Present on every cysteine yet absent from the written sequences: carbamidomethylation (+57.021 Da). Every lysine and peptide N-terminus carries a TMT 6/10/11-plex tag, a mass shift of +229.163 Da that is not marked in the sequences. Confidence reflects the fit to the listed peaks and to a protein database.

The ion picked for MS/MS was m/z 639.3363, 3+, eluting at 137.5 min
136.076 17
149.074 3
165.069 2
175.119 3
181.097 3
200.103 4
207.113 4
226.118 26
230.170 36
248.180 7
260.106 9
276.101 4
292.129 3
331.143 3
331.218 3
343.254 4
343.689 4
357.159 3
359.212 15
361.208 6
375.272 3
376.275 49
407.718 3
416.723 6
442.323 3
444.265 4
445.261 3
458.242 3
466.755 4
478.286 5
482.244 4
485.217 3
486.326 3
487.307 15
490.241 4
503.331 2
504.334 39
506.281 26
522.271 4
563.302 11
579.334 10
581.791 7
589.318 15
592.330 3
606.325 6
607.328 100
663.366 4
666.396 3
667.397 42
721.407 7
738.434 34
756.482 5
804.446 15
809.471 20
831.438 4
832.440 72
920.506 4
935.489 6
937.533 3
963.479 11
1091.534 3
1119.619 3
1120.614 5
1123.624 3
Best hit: EFTPQM[+15.9949]QAAYQK, probability 0.99
Monoisotopic mass: 1914.9915 Da | Protein's organism: Homo sapiens | Measured neutral mass: 1914.987 Da | Residues whose order the peaks leave open: P4-Q5
Ions assigned:
b_3: 607.328
b_5: 832.440
y_1: 376.275
y_3: 667.397
y_2: 504.334
whole tag: 230.170
y_4: 738.434
b_2: 506.281
internal PQ: 226.118
y_5: 809.471
immonium Y: 136.076
y_2-NH3: 487.307
b_3-H2O: 589.318
a_5: 804.446
b_1: 359.212
a_3: 579.334
y_4-NH3: 721.407
y_4-NH3(2+): 361.208
a_2: 478.286
y_6-NH3: 920.506
internal QA: 200.103
internal QM[+15.9949]: 276.101
a_1: 331.218
y_2-H2O: 486.326
y_6: 937.533
internal YQ: 292.129

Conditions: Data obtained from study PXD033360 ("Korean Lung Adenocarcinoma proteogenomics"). Species sampled: Homo sapiens. Recorded for this sample: material: lung tissue; clinical group: never-smoker lung adenocarcinoma without EGFR or ALK alteration; extract: tryptic peptides, high-pH reversed-phase fraction, global proteome; fraction: 21. Digestion enzyme: trypsin. Spectra were recorded on Q Exactive using HCD fragmentation.